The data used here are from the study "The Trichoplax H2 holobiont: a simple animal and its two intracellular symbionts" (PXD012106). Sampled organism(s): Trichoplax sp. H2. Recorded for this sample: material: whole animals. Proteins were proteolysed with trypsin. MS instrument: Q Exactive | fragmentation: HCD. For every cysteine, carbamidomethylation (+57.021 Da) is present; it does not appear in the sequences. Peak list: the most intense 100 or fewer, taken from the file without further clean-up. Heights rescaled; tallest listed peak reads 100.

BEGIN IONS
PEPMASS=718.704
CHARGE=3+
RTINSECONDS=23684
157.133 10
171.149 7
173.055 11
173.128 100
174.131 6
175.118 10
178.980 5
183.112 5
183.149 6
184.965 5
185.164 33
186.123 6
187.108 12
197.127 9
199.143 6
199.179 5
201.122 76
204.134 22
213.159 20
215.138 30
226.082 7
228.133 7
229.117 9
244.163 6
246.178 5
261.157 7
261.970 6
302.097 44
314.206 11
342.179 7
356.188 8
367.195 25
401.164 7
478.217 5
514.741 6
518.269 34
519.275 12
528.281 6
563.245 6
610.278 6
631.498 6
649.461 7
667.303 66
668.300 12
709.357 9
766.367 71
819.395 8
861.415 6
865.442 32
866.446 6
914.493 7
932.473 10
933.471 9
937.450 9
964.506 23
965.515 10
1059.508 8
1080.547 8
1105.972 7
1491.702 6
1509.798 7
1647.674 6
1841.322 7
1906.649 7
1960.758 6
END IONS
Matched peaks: 204.134 y2 +GK | 367.195 y3 +Y | 610.278 y5 +NE | 667.303 y6 +G | 766.367 y7 +V | 865.442 y8 +V | 964.506 y9 +V | 201.122 b2 +SI | 314.206 b3 +L | 186.123 y2-H2O | 187.108 y2-NH3 | 1491.702 y14-H2O | 861.415 y16-H2O++ | 183.112 b2-H2O | 528.281 b5-H2O | 1059.508 b10-H2O | 173.128 a2 | 171.149 int VV-CO | 185.164 int LV-CO | 197.127 int LT-H2O | 199.143 int VV | 213.159 int LV | 215.138 int LT | 174.131 a2 M+1 | 668.300 y6 M+1 | 866.446 y8 M+1 | 965.515 y9 M+1
Candidates: {"SILTMVDSETLVVVGNEYGK": "fairly confident, 90%"}
PTMs: none
Molecular formula: C94H156N22O33S
Theoretical neutral mass: 2153.0926 Da
Bond coverage: 9 of 19
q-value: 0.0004
Protein: Uncharacterized protein (TRIADDRAFT_21132, B3RNY6)
Order not fixed by the main ion series: S1-I2, T4-L11, N16-E17, G19-K20